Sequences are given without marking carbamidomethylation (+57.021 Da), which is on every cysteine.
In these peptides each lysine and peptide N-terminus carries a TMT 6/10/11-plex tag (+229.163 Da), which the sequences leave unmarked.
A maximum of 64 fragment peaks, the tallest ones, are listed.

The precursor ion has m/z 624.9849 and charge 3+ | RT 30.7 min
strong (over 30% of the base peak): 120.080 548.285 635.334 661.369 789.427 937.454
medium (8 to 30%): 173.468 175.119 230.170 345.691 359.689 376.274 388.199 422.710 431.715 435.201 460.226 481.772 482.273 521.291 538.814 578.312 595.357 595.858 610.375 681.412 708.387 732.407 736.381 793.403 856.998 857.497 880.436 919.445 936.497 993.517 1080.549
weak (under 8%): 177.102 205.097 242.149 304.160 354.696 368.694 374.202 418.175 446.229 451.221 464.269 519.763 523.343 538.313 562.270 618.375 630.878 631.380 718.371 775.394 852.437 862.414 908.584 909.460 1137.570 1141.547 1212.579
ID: SFGGGTGSGFGALLMER (high, 99%)
Error: -3.9 ppm; Explained intensity: 69%; Bond coverage: 15 of 16; Termini: one end was not made by the enzyme
Ions assigned:
m/z 175.119: y1
m/z 304.160: y2
m/z 435.201: y3
m/z 548.285: y4
m/z 661.369: y5
m/z 732.407: y6
m/z 789.427: y7
m/z 936.497: y8
m/z 993.517: y9
m/z 1080.549: y10
m/z 1137.570: y11
m/z 464.269: b2
m/z 521.291: b3
m/z 578.312: b4
m/z 635.334: b5
m/z 736.381: b6
m/z 793.403: b7
m/z 880.436: b8
m/z 937.454: b9
m/z 1141.547: b11
m/z 1212.579: b12
m/z 418.175: y3-NH3
m/z 718.371: b6-H2O
m/z 775.394: b7-H2O
m/z 919.445: b9-H2O
m/z 708.387: a6
m/z 852.437: a8
m/z 909.460: a9
m/z 177.102: int FG-CO
m/z 205.097: int FG
m/z 242.149: int GAL
m/z 120.080: immonium F
m/z 230.170: intact tag

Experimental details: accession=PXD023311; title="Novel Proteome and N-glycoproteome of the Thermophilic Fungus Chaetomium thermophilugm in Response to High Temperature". This sample is of Thermochaetoides thermophila origin. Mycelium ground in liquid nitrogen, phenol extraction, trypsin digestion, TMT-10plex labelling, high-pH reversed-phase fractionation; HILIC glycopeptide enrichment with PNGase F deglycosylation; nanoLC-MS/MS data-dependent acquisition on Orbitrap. The sample: strain: CGMCC 3.17990; material: mycelium; medium: CCM medium; time: 3 days growth; temperature: 30, 50 and 55 °C mixed in one TMT set; fraction: 1. Proteins were cut into peptides with trypsin. Which instrument and fragmentation? Q Exactive Plus and HCD.